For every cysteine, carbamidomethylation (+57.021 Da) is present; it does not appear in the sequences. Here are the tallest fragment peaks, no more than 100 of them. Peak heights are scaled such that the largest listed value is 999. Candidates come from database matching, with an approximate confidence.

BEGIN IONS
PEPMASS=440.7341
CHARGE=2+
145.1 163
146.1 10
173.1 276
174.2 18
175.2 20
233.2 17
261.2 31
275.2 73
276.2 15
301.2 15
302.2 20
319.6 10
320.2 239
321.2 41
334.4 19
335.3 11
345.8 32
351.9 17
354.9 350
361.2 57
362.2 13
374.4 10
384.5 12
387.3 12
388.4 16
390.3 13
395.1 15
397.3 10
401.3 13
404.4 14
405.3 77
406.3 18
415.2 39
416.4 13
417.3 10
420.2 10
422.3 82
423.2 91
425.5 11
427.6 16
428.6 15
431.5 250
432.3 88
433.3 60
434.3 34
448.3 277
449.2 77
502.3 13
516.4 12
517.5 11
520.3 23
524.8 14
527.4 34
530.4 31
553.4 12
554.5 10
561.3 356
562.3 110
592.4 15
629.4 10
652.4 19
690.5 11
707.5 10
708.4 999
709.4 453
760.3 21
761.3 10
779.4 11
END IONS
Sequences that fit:
- TAFLSWR - firm
Molecular formula: C42H61N11O10; Calculated monoisotopic mass: 879.4603 Da; Neutral mass: 879.454 Da; Order taken from the database: T1-A2, W6-R7
Peaks accounted for: 708.4 is y5 | 709.4 is y5 13C | 561.3 is y4 | 354.9 is y5^2 | 448.3 is y3 | 173.1 is b2 | 431.5 is parent-18^2 | 320.2 is b3 | 145.1 is a2 | 562.3 is y4 13C | 449.2 is y3 13C | 405.3 is a4 | 433.3 is b4 | 361.2 is y2 | 415.2 is b4-18 | 345.8 is y5-18^2 | 520.3 is b5 | 362.2 is y2 13C | 416.4 is b4-18 13C

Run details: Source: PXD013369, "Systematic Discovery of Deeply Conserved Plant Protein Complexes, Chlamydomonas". The sample was sourced from Chlamydomonas reinhardtii. Peptides were generated by digestion with trypsin. Low-resolution MS/MS; allow 0.5 m/z on fragment masses.